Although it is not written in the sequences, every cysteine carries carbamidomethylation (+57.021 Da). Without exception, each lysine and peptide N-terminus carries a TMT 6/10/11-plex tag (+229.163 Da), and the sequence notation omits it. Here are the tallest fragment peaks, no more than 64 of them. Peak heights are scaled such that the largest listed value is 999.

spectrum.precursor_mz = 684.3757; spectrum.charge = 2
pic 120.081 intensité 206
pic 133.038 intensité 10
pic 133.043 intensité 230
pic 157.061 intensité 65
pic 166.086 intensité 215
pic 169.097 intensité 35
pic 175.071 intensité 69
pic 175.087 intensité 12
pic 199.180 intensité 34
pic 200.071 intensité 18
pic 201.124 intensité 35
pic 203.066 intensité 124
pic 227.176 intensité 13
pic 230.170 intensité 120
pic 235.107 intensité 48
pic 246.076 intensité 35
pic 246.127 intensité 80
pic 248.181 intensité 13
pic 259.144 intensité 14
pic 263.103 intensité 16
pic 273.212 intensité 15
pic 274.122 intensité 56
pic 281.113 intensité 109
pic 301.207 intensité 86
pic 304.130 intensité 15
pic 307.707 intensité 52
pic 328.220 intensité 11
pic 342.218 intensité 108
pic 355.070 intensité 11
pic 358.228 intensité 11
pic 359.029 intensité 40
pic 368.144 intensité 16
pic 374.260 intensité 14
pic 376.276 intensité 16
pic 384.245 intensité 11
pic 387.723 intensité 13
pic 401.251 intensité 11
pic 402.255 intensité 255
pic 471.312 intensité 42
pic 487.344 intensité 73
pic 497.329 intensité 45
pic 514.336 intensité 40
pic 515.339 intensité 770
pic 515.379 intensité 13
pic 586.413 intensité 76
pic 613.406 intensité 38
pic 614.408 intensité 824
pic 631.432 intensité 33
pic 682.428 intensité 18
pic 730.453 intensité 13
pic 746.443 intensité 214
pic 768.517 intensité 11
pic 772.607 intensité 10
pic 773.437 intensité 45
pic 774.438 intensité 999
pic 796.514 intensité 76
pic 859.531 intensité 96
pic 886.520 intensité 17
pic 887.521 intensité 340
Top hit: ATLVCLISDF (very high)
Mass error: -0.1 ppm
Backbone bonds with an ion: 9 of 9
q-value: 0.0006
Observed mass: 1366.737 Da
Order not shown by the fragments: none
Marked peaks:
b5	774.438
b4	614.408
b3	515.339
b6	887.521
b2	402.255
immonium C(cam)	133.043
y1	166.086
a5	746.443
immonium F	120.081
int. SD	203.066
cleaved tag	230.170
y2	281.113
a6	859.531
b1	301.207
int. CL-CO	246.127
a4	586.413
a3	487.344
int. SD-CO	175.071
int. CL	274.122
b3-H2O	497.329
int. IS	201.124
int. LI-CO	199.180
y3	368.144
y2-H2O	263.103
a1	273.212
a2	374.260
int. LI	227.176
b2-H2O	384.245

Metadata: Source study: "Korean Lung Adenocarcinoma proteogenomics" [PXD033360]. Sample organism: Homo sapiens. Recorded for this sample: material: lung tissue; clinical group: never-smoker lung adenocarcinoma without EGFR or ALK alteration; extract: tryptic peptides, high-pH reversed-phase fraction, global proteome; fraction: 15. The protease here was trypsin. The fragmentation method was HCD, and the measurements were made on Q Exactive.